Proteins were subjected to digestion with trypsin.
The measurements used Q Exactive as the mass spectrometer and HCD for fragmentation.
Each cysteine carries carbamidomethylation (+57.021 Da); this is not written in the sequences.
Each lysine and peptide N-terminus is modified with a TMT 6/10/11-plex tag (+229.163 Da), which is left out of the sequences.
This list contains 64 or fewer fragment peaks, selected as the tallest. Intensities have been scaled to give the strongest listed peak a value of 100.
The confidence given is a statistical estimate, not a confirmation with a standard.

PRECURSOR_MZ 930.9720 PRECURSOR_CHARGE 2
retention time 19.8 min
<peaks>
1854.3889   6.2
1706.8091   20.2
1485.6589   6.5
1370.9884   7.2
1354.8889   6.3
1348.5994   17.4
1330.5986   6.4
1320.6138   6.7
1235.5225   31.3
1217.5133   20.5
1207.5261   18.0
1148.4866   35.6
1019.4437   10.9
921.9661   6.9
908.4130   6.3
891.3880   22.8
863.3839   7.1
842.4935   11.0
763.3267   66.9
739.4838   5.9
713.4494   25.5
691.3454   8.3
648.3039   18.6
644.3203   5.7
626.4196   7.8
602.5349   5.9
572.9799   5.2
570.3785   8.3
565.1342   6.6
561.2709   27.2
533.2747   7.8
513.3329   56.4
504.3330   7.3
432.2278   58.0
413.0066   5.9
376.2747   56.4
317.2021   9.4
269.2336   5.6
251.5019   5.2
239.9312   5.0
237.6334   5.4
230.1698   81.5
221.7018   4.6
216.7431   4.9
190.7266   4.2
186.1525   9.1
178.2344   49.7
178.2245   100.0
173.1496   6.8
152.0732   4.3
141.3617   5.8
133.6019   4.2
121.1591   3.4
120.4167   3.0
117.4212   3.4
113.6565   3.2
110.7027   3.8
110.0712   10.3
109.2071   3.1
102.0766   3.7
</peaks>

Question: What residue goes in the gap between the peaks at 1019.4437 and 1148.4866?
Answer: Delta = 129.0429; match: glutamate (E) (residue mass 129.0426).

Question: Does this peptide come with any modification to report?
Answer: Negative.

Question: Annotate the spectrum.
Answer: 376.2747 y1 +K, 513.3329 y2 +H, 626.4196 y3 +L, 713.4494 y4 +S, 842.4935 y5 +E, 317.2021 b1 +S, 432.2278 b2 +D, 561.2709 b3 +E, 648.3039 b4 +S, 763.3267 b5 +D, 891.3880 b6 +Q, 1019.4437 b7 +Q, 1148.4866 b8 +E, 1235.5225 b9 +S, 1348.5994 b10 +L, 1485.6589 b11 +H, 1217.5133 b9-H2O, 1330.5986 b10-H2O, 533.2747 a3, 1207.5261 a9, 1320.6138 a10, 921.9661 parent-H2O(2+), 110.0712 imm(H), 230.1698 cleaved tag

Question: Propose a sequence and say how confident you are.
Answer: SDESDQQESLHK
Estimated probability: 99%